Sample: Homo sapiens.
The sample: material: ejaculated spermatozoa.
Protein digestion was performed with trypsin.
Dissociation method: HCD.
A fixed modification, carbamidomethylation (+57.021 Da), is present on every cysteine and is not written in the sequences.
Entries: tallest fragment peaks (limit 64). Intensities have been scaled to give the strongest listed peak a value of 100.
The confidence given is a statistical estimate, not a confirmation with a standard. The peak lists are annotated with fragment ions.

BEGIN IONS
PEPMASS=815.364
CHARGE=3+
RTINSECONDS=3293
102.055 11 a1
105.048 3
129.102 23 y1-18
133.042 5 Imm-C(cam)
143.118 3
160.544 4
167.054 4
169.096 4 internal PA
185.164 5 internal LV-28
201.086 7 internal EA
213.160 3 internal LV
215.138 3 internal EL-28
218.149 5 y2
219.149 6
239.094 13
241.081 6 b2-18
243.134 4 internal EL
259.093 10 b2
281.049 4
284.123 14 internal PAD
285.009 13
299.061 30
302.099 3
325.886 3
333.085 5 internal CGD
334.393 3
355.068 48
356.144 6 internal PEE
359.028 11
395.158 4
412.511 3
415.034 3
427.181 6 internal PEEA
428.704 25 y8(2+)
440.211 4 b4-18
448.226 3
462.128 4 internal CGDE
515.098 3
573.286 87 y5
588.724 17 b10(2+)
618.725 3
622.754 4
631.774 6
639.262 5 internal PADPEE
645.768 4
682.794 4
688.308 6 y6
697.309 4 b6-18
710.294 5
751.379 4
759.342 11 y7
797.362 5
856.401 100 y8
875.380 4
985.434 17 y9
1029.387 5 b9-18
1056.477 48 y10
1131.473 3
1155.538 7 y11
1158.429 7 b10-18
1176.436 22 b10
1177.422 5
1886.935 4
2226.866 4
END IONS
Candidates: {"EEAKEQCGDELVAEPADPEEAK": "90%"}
Formula: C100H158N26O43S
Backbone bonds with an ion: 10 of 21
From protein: Coiled-coil domain-containing protein 136 (CCDC136, Q96JN2)
Precursor neutral mass: 2443.070 Da
Residues the ladder does not order: A3-E10, P18-E20, A21-K22